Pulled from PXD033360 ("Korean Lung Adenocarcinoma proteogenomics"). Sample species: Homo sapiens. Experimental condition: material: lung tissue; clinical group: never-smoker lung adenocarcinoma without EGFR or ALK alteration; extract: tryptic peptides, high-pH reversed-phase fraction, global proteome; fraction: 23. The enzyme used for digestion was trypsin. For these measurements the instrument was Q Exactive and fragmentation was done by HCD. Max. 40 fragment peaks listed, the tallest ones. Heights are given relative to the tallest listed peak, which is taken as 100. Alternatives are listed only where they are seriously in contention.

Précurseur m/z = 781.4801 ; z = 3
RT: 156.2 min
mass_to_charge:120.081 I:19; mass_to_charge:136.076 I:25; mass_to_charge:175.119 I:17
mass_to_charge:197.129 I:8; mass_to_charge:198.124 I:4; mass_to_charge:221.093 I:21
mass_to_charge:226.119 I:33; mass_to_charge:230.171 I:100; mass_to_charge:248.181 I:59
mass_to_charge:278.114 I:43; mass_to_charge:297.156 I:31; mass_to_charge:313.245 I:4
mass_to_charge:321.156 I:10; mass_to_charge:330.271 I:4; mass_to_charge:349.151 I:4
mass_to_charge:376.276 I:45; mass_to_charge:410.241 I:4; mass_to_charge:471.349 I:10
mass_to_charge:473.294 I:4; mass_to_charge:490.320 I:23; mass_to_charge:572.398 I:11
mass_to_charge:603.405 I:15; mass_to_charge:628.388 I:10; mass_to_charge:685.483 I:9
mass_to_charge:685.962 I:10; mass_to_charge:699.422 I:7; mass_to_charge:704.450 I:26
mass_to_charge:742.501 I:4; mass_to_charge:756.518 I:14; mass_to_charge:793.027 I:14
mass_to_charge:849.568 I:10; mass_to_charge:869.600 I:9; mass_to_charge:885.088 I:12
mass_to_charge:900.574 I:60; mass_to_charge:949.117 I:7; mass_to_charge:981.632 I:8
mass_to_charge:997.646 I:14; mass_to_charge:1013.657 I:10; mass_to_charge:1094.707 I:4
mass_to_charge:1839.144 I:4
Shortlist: {"YGGAPQALTLK(tmt)LPVTINK(tmt)": "99%"}
Mods: a TMT 6/10/11-plex tag on K11 and a TMT 6/10/11-plex tag on K18 | Formula: C103[13C]8H186N24[15N]2O28 | Calculated monoisotopic mass: 2341.4139 Da | Error: +2.0 ppm | Protein: AP-2 complex subunit alpha-1 (AP2A1, O95782) | Residues: 846-863 | Organism: Homo sapiens | Order not fixed by the main ion series: Y1-G2, P13-V14
Identified fragments: 136.076 is Imm-Y, 197.129 is internal-PV, 198.124 is internal-PQ-28, 221.093 is b2, 226.119 is internal-PQ, 230.171 is cleaved tag, 278.114 is b3, 297.156 is internal-APQ, 321.156 is a4, 349.151 is b4, 376.276 is y1, 410.241 is internal-PQAL, 471.349 is internal-LK(tmt), 473.294 is y2-17, 490.320 is y2, 572.398 is internal-TLK(tmt), 603.405 is y3, 685.483 is internal-LTLK(tmt), 685.962 is y8^2+, 704.450 is y4, 742.501 is y9^2+, 793.027 is y10^2+, 849.568 is y11^2+, 885.088 is y12^2+, 900.574 is y6, 949.117 is y13^2+, 997.646 is y14^2+, 1013.657 is y7